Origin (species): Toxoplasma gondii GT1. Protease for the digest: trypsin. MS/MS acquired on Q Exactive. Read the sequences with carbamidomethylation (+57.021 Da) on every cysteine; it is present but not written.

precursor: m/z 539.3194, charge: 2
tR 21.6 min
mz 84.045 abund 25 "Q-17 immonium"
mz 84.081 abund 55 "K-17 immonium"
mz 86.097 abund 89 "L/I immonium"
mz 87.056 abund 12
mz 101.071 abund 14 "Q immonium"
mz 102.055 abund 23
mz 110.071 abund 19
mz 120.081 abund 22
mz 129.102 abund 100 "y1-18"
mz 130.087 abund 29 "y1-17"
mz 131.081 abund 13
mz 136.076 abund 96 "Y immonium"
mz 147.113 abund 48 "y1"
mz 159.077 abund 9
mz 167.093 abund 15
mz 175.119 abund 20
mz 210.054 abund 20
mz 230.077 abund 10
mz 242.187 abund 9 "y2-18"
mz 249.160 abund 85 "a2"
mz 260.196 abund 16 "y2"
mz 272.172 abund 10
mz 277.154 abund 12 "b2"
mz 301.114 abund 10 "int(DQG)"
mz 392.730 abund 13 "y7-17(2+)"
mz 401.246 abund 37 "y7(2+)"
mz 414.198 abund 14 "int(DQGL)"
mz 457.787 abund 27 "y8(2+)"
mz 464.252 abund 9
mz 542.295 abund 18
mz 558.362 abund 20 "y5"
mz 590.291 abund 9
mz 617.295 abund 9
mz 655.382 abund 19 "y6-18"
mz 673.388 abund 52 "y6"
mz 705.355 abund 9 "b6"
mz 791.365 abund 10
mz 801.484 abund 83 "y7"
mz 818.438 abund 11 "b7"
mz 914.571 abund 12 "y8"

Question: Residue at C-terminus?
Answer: It is lysine (K).

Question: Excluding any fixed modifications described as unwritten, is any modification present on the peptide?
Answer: None.

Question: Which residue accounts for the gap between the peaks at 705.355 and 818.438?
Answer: The spacing of 113.083 matches leucine or isoleucine (L/I), whose residue mass is 113.084.

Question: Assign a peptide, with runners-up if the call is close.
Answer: YLKDQGLIK (prob. 0.99)

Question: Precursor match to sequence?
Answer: The mass error is +1.2 ppm, as the calculated m/z is 539.3188.

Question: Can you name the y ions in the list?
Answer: y1, y2, y5, y6, y7 and y8.

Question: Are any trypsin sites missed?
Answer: After K3; 1 in total.